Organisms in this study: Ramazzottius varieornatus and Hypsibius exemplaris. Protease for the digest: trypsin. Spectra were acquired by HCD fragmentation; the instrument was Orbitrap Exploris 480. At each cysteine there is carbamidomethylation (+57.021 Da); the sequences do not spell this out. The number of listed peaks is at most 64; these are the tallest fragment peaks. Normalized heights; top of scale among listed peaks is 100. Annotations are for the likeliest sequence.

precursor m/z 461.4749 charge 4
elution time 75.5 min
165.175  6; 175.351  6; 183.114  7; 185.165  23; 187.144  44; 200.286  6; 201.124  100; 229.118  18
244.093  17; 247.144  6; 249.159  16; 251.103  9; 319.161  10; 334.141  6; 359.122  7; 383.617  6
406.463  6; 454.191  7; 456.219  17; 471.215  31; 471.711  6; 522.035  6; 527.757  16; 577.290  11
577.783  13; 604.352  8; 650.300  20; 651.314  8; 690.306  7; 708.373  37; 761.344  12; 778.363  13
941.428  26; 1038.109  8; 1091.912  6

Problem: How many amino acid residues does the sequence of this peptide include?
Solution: The peptide is 17 residues long.

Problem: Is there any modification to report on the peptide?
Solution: No modifications to list.

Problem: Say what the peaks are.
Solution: 319.161: y3, 456.219: y4, 650.300: y6, 778.363: y7, 941.428: y8, 471.215: y8(2+), 527.757: y9(2+), 577.290: y10(2+), 229.118: b2, 690.306: b7, 454.191: b5-H2O, 201.124: a2, 244.093: int(AGD), 247.144: int(FV), 334.141: int(DAF)

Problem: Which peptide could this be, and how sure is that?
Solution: DLAGDAFVIYQGHHGDK
Confidence: 0.99